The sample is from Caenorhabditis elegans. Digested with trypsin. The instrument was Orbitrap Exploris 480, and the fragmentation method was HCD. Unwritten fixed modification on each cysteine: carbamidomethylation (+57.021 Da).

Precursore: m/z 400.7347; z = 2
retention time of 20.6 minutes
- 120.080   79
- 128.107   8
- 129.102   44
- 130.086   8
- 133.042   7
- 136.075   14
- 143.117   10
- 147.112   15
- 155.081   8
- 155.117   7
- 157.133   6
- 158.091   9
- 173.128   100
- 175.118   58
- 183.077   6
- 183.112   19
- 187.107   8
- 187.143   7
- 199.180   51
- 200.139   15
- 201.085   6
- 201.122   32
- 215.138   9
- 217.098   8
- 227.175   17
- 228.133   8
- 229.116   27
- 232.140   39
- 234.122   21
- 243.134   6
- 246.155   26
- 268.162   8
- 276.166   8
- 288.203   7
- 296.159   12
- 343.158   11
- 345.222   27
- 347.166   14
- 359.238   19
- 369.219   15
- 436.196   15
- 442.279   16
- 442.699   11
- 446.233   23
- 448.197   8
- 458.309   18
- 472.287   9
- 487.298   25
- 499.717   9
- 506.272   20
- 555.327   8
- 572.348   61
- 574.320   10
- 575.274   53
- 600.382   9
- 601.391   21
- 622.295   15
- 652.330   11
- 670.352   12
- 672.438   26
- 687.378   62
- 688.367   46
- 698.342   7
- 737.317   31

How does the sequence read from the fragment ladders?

Precursor: m/z 400.7347; charge: 2+; neutral mass: 799.455 Da.

y series, read from the C-terminus, beginning at water plus a proton (19.018):
y1 175.118: +156.100 = R
y2 246.155: +71.037 = A
y3 345.222: +99.067 = V
y4 458.309: +113.087 = L/I
y5 572.348: +114.039 = N
y6 687.378: +115.030 = D
From the final y ion to the whole peptide (MH+): 113.08 = L/I

b ladder from the N-terminus, baseline proton = 1.007:
b2 229.116: +228.109 = a gap consistent with D + L/I, or E + V, or M + P
b3 343.158: +114.042 = N

Spectrum assigned to LDNLVAR (calc. 799.455 Da). The masses do not tell L from I, so that choice is not read from the ladders.

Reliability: good
Assigned peaks:
y1-NH3 158.091
y1 175.118
a2 201.122
b2 229.116
y2 246.155
b3 343.158
y3 345.222
y4 458.309
y5-NH3 555.327
y5 572.348
y6-NH3 670.352
y6 687.378